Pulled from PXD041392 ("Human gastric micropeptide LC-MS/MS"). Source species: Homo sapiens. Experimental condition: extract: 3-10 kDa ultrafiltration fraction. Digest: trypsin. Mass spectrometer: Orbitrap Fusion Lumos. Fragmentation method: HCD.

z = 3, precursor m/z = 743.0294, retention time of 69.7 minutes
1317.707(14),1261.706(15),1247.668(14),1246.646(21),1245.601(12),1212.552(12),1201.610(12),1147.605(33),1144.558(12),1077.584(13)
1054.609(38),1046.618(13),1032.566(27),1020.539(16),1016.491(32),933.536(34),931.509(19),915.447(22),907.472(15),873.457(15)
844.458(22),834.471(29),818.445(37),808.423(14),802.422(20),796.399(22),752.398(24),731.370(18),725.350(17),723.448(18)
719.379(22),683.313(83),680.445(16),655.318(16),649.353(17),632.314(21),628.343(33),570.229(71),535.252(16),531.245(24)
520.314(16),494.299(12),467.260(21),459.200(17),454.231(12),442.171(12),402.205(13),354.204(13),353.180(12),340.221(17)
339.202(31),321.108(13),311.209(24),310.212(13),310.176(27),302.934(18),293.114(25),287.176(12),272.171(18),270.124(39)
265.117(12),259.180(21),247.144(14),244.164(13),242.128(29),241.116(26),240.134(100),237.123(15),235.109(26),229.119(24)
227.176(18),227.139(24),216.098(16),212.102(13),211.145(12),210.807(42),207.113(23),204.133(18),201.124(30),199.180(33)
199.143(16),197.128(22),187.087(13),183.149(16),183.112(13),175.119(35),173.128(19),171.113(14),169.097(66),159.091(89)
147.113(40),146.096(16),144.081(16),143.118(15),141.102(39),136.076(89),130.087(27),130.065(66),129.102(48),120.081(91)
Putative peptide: [Delta:H(2)C(2)]-GWGDQLIWTQTYEEALYK (strong)
Mods: an acetaldehyde adduct on the N-terminus | Calculated monoisotopic mass: 2226.0633 Da | Bonds covered: 12 of 17 | Protein: Anterior gradient protein 2 homolog (AGR2, O95994) | Position in protein: 47-64 | Organism: Homo sapiens | Measured neutral mass: 2226.066 Da | Stretches of unproven order: G1-W2, G3-D4, Y12-E14, A15-L16
Fragment matches: 129.102 -> y1-H2O+, 130.087 -> y1-NH3+, 136.076 -> immonium Y, 147.113 -> y1+, 159.091 -> immonium W, 242.128 -> a2+, 270.124 -> b2+, 310.176 -> y2+, 442.171 -> b4+, 494.299 -> y4+, 570.229 -> b5+, 655.318 -> a6+, 683.313 -> b6+, 796.399 -> b7+, 915.447 -> y7+, 1016.491 -> y8+, 1144.558 -> y9+, 1245.601 -> y10+